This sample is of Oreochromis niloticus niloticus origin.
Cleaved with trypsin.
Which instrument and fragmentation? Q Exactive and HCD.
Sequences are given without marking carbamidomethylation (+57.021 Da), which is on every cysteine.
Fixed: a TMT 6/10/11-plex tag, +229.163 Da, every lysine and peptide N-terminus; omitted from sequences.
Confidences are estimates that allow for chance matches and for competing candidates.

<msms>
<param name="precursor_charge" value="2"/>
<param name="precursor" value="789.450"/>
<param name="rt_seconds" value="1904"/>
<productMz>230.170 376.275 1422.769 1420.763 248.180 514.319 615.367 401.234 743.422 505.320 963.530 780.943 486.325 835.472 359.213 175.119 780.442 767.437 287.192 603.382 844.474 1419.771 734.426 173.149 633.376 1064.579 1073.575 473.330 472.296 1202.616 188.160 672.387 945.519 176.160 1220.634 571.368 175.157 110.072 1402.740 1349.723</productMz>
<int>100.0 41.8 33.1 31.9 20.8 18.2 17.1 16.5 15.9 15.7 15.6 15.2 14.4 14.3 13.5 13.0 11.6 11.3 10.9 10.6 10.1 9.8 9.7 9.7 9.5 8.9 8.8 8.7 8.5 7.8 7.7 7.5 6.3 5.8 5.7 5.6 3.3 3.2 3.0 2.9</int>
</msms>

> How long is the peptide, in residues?
Length: 12 residues.

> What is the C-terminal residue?
K, that is, lysine.

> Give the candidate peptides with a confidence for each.
  GGGLTGATTQEK: 99%

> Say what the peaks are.
| m/z | ion |
|---|---|
| 230.170 | intact tag |
| 287.192 | b1+ |
| 376.275 | y1+ |
| 401.234 | b3+ |
| 486.325 | a4+ |
| 505.320 | y2+ |
| 514.319 | b4+ |
| 615.367 | b5+ |
| 633.376 | y3+ |
| 672.387 | b6+ |
| 734.426 | y4+ |
| 743.422 | b7+ |
| 780.442 | precursor-H2O++ |
| 780.943 | precursor-H2O++ 13C |
| 835.472 | y5+ |
| 844.474 | b8+ |
| 945.519 | b9+ |
| 963.530 | y7+ |
| 1064.579 | y8+ |
| 1073.575 | b10+ |
| 1202.616 | b11+ |

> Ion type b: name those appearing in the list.
b1, b3, b4, b5, b6, b7, b8, b9, b10 and b11.

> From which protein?
TAP binding protein (tapasin), tandem duplicate 2 (tapbp.1, I3JNX2), residues 42 to 53.